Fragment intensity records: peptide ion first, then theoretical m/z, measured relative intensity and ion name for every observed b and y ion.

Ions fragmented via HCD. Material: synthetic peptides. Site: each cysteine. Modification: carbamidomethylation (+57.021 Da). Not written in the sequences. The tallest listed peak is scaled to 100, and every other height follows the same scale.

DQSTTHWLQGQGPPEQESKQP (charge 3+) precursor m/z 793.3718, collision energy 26
116.071	100	y1
244.093	38	b2
244.129	17	y2
459.256	20	y4
520.256	85	y9^2
548.767	18	y10^2
549.254	37	b9^2
577.765	19	b10^2
588.299	14	y5
641.794	15	b11^2
670.305	73	b12^2
856.358	28	b7
942.453	25	y8
960.430	21	b17^2
969.442	51	b8
1039.505	34	y9
1067.993	56	b19^2
1068.011	56	y19^2
1096.527	30	y10
1097.501	62	b9
1132.022	85	b20^2
1132.041	85	y20^2
1282.581	38	b11
1339.603	35	b12

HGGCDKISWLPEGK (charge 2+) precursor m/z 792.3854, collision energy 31
147.113	3	y1
195.088	15	b2
204.134	25	y2
252.109	2	b3
333.177	6	y3
412.140	3	b4
430.230	100	y4
521.232	2	b9^2
527.167	12	b5
543.314	13	y5
577.774	3	b10^2
626.301	2	b11^2
655.262	7	b6
690.822	6	b12^2
695.345	2	y12^2
719.333	2	b13^2
723.856	11	y13^2
729.393	3	y6
768.346	6	b7
816.425	8	y7
855.378	4	b8
929.509	3	y8
1041.457	12	b9
1057.604	4	y9
1154.541	53	b10
1172.631	1	y10
1332.662	1	y11
1380.636	2	b12
1389.683	5	y12
1446.705	6	y13

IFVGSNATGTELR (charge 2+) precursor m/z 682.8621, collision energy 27
175.119	4	y1
261.160	100	b2
288.203	8	y2
360.228	11	b3
374.203	1	y7^2
417.246	7	y3
417.250	7	b4
431.225	1	y8^2
474.741	2	y9^2
503.252	2	y10^2
504.282	2	b5
518.293	4	y4
552.786	40	y11^2
575.315	22	y5
618.325	2	b6
626.320	13	y12^2
676.362	36	y6
689.362	4	b7
747.400	20	y7
790.409	1	b8
847.431	1	b9
861.442	19	y8
948.474	20	y9
948.479	20	b10
1005.496	88	y10
1077.521	1	b11
1104.564	60	y11
1190.605	1	b12
1251.633	4	y12